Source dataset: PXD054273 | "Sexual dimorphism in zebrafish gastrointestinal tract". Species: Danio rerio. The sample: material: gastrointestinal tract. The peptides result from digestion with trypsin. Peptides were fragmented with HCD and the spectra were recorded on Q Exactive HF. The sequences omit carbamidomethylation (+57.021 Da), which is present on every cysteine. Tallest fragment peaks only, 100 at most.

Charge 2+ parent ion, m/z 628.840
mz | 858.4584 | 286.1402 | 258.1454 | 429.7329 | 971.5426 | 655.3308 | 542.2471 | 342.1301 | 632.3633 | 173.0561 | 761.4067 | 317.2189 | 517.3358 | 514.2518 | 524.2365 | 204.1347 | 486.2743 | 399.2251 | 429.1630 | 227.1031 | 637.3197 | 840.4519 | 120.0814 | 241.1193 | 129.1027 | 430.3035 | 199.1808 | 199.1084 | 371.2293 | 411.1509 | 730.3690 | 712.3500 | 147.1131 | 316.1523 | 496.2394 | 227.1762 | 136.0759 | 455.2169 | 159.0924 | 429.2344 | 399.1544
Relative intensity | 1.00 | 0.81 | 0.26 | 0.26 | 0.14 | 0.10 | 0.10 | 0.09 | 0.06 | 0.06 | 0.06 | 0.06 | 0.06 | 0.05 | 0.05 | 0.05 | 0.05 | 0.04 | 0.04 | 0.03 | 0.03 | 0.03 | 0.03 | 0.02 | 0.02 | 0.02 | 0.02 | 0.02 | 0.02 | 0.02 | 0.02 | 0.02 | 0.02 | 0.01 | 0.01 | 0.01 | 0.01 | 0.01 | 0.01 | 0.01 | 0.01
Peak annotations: y(1)-H2O 129.1027; y(1) 147.1131; b(2) 173.0561; PE-CO internal 199.1084; LL-CO internal 199.1808; y(2) 204.1347; PE internal 227.1031; LL internal 227.1762; a(3) 258.1454; b(3) 286.1402; DSL internal 316.1523; y(3) 317.2189; PED internal 342.1301; a(4) 371.2293; b(4) 399.2251; PEDS internal 429.1630; DSLL internal 429.2344; y(8)++ 429.7329; y(4) 430.3035; LPED internal 455.2169; y(9)++ 486.2743; y(5) 517.3358; PEDSL internal 542.2471; y(6) 632.3633; PEDSLL internal 655.3308; y(7) 761.4067; y(8)-H2O 840.4519; y(8) 858.4584; y(9) 971.5426
Candidate sequences:
* DGLLPEDSLLGK (very high)
Modifications: none | Theoretical neutral mass: 1255.6660 Da | Cleavages seen: 10 of 11 | Organism: Danio rerio | Neutral mass: 1255.665 Da | Residues the ladder does not order: D1-G2